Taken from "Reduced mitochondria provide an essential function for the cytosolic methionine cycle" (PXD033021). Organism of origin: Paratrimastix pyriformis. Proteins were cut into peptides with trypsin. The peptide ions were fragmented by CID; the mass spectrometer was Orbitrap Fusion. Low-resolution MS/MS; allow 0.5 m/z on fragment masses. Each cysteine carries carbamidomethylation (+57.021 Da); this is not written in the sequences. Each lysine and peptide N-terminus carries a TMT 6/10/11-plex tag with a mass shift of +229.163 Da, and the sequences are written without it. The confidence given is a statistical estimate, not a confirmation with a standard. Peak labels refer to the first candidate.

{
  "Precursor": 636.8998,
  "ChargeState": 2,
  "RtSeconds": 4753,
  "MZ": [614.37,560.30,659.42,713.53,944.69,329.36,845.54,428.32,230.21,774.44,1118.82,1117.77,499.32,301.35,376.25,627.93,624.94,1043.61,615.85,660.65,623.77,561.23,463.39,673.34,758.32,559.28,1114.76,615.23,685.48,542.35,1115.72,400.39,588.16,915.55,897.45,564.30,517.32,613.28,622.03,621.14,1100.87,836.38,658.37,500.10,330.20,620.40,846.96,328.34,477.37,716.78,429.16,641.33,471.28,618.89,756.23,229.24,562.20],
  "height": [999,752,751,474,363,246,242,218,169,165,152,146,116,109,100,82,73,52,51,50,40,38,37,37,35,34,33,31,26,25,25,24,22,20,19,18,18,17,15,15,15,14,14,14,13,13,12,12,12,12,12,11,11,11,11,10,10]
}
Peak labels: 376.25 y1, 463.39 y2, 560.30 y3, 659.42 y4, 774.44 y5, 845.54 y6, 944.69 y7, 329.36 b1, 428.32 b2, 499.32 b3, 614.37 b4, 713.53 b5, 542.35 y3-H2O, 301.35 a1, 400.39 a2, 685.48 a5, 627.93 p-H2O²⁺, 429.16 b2 iso1, 561.23 y3 iso1, 615.23 b4 iso1
Potential peptides:
1. VVADVPSK (99%)
Mods: only the fixed ones
Theoretical neutral mass: 1271.7855 Da
Matched intensity: 80%
Source protein: Narbonolide/10-deoxymethynolide synthase PikA1 (PAPYR_8948, A0ABQ8U9J5)
Position in protein: 1938-1945
Organism: Paratrimastix pyriformis
Measured neutral mass: 1271.785 Da